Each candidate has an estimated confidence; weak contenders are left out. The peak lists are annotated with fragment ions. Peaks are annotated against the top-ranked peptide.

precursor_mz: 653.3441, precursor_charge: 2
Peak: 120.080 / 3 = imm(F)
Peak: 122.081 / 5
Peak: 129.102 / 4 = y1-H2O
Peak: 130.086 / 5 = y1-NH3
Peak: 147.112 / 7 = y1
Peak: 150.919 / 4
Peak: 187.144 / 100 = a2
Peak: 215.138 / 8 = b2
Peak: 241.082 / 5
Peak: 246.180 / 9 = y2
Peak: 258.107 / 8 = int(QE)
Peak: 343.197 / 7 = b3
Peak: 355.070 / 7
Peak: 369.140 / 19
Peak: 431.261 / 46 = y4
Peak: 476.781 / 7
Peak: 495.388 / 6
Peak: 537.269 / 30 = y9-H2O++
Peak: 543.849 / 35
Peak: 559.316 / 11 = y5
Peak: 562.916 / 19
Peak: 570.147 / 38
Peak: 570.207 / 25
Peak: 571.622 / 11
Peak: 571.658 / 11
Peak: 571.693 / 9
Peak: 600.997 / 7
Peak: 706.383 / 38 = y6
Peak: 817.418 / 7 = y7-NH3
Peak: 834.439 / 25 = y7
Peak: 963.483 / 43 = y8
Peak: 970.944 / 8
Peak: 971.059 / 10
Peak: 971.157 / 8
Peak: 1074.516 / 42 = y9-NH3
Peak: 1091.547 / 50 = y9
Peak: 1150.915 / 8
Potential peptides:
* TIQEQFQGQVK - near certain
PTMs: none
Theoretical neutral mass: 1304.6725 Da
Mass error: +0.9 ppm
Matched intensity: 65%
Bond coverage: 8 of 10
Measured neutral mass: 1304.674 Da
Stretches of unproven order: T1-I2, G8-Q9

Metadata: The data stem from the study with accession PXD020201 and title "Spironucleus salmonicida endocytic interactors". Sample species: Spironucleus salmonicida. The study looks at the endocytic system of Giardia lamblia and related metamonads, including clathrin heavy chain (CHC) and light chain across lineages. For Spironucleus salmonicida, HA-tagged CHC interactors were identified by native (non-cross-linked) co-immunoprecipitation, with co-IPs from non-transgenic wild-type parasites as controls. Sample conditions: extract: native anti-HA co-immunoprecipitation eluate. Proteins were digested with trypsin. MS used: Orbitrap Fusion Lumos.